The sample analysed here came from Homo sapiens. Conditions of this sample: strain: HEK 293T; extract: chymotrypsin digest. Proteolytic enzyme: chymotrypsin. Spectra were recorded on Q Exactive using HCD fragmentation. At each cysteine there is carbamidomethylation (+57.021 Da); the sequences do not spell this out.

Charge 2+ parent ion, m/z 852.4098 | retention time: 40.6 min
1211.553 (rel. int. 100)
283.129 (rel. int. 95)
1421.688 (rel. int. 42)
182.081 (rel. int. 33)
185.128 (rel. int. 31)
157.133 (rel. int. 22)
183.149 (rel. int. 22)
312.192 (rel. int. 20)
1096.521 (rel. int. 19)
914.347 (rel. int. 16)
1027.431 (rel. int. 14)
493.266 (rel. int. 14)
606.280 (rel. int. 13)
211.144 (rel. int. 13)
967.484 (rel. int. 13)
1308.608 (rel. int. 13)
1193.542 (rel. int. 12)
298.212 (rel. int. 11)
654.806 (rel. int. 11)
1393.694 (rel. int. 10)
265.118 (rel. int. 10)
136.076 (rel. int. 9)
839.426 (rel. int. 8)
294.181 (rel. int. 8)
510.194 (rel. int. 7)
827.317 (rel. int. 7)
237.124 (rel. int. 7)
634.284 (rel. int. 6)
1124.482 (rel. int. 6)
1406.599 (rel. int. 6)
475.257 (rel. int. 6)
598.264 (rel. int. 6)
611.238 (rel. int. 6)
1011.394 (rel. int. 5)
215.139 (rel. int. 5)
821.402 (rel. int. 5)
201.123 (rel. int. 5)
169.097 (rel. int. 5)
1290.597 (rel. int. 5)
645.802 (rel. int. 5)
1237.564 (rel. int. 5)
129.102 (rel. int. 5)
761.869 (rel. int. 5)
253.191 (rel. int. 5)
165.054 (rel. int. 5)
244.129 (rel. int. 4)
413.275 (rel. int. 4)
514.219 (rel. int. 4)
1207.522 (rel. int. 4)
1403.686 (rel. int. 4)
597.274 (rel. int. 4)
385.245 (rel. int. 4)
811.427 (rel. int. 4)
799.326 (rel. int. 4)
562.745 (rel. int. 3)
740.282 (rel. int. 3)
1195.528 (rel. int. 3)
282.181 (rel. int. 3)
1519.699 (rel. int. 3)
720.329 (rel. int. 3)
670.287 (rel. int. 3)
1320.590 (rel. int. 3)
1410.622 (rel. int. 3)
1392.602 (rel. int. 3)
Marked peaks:
- 182.08: y1 +Y
- 283.13: y2 +T
- 493.27: y4 +PI
- 1406.60: y12
- 1519.70: y13 +L
- 185.13: b2 +AL
- 298.21: b3 +L
- 385.25: b4 +S
- 839.43: b8
- 967.48: b9 +Q
- 1096.52: b10 +E
- 1211.55: b11 +D
- 606.28: b11^2
- 1308.61: b12 +P
- 654.81: b12^2
- 1421.69: b13 +I
- 761.87: b14^2 +T
- 265.12: y2-18
- 475.26: y4-18
- 1193.54: b11-18
- 597.27: b11-18^2
- 1290.60: b12-18
- 645.80: b12-18^2
- 1403.69: b13-18
- 157.13: a2
- 811.43: a8
- 1393.69: a13
- 183.15: int. PI-28
- 201.12: int. LS
- 211.14: int. PI
- 215.14: int. IT
- 294.18: int. PIT-18
- 312.19: int. PIT
- 510.19: int. HQED
- 136.08: Imm-Y
Top hit: ALLSSETHQEDPITY [0.99]
Modifications: none
Monoisotopic mass: 1702.8050 Da
Mass error: +0.0 ppm
Intensity explained: 80%
Bonds covered: 10 of 14
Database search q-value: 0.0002
Protein's organism: Homo sapiens
Measured neutral mass: 1702.805 Da
Order not shown by the fragments: A1-L2, S5-H8